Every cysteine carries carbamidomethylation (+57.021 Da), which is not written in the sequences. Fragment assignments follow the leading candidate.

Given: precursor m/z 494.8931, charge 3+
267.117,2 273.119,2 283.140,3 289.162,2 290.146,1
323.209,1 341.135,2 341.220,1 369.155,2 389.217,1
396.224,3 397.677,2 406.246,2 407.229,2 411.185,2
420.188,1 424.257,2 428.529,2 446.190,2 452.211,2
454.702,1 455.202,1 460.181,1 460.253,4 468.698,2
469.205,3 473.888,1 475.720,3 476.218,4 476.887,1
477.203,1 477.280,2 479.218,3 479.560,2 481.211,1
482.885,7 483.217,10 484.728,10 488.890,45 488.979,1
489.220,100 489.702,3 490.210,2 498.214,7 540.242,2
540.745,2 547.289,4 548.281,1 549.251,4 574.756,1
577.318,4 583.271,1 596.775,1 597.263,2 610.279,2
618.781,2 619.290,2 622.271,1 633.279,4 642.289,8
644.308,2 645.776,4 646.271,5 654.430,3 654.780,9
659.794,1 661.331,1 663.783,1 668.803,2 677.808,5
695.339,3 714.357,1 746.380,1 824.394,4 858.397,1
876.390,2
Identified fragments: y2-NH3 (273.119), y2 (290.146), b3-NH3 (369.155), y3 (389.217), y11(3+) (428.529), y12(3+) (452.211), y4 (460.253), precursor-H2O(3+) (488.890), precursor-NH3(3+) (489.220), y10-H2O(2+) (540.242), y10-NH3(2+) (540.745), y5 (547.289), y10(2+) (549.251), y11-H2O(2+) (633.279), y11(2+) (642.289), y6-NH3 (644.308), y6 (661.331), y12-H2O(2+) (668.803), y12(2+) (677.808)
Leading candidate: QAWEGVLNSAVDR with a calcium ion in place of two protons (+37.947 Da); the site is not settled - high, 90%
Source protein: Uncharacterized protein (MXAN_2455, Q1D9J7)

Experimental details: The biological material was derived from Myxococcus xanthus DK 1622. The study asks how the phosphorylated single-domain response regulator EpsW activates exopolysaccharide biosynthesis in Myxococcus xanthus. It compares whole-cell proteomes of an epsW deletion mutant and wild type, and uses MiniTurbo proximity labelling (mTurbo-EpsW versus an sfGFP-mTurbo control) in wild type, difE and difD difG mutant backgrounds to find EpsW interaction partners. Recorded for this sample: strain: DK1622 background; material: cells. Proteolysis was carried out with trypsin. Fragmentation was carried out by HCD, with Orbitrap Exploris 480 as the instrument.